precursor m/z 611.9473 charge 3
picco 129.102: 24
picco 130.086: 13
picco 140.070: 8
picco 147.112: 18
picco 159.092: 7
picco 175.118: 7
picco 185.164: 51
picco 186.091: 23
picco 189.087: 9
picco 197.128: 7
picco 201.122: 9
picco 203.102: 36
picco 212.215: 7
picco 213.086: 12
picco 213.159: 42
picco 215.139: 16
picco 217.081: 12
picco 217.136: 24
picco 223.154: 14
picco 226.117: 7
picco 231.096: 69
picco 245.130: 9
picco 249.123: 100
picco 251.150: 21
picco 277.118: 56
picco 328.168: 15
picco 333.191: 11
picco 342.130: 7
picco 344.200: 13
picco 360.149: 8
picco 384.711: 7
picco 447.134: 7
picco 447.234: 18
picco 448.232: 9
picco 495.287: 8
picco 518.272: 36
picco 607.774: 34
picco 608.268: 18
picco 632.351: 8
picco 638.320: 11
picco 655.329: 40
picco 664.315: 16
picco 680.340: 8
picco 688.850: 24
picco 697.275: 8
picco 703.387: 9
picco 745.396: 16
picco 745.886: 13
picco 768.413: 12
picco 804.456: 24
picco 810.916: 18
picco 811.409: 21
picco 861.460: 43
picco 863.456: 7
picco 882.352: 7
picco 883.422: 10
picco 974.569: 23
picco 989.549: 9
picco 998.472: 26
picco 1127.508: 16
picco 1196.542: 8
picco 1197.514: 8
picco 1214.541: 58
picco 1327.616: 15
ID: FETEISEDDIHANWK
How sure: 99%
Chemical formula: C81H116N20O29; Precursor mass error: -0.9 ppm; Matched intensity: 58%; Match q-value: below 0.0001
Peak annotations:
249.123 a2
231.096 internal ET
1214.541 y10
277.118 b2
655.329 y5
518.272 y4
203.102 internal ET-CO
607.774 y10++
998.472 y8
129.102 y1-H2O
251.150 internal IH
147.112 y1
447.234 y3
1127.508 y9
664.315 y11++
328.168 y5++
1327.616 y11
223.154 internal IH-CO
130.086 y1-NH3
768.413 y6
217.081 internal SE
213.086 internal ET-H2O
333.191 y2
189.087 internal SE-CO
201.122 internal IS
1197.514 y10-NH3
447.134 internal SEDD
159.092 immonium W
384.711 y6++

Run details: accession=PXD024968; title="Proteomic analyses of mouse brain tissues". The biological source of the sample is Mus musculus. Peptides were generated by digestion with trypsin. Spectra were acquired by HCD fragmentation; the instrument was Q Exactive HF.